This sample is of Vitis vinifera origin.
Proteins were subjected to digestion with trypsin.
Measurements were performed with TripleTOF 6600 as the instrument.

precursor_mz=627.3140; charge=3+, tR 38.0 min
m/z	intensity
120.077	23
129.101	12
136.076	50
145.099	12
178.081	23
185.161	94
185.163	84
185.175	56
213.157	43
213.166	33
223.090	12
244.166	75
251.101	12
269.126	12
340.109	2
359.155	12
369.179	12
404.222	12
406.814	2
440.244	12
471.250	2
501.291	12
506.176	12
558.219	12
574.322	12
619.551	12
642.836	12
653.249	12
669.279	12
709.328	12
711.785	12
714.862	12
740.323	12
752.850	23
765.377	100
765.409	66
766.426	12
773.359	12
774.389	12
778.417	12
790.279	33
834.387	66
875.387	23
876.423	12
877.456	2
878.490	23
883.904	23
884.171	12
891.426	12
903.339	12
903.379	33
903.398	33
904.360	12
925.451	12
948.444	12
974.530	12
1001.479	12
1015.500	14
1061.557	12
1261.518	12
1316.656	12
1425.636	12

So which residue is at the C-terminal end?
That is lysine (K).

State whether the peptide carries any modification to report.
Nope.

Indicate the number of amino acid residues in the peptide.
17 residues long.

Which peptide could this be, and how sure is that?
IVYSTGDEHIPGGFYPK (0.99)

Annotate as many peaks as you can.
185.163: a2
244.166: y2
765.409: y7
834.387: y15++
136.076: Imm-Y
213.157: b2
120.077: Imm-F
752.850: y14++
875.387: y16-NH3++
878.490: y8
883.904: y16++
1015.500: y9
129.101: y1-H2O
709.328: y13++
1316.656: y12

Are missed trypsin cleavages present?
No missed cleavages.

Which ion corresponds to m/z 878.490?
The peak at m/z 878.490 is assigned to y8, which represents the last 8 residues (IPGGFYPK), charge 1+.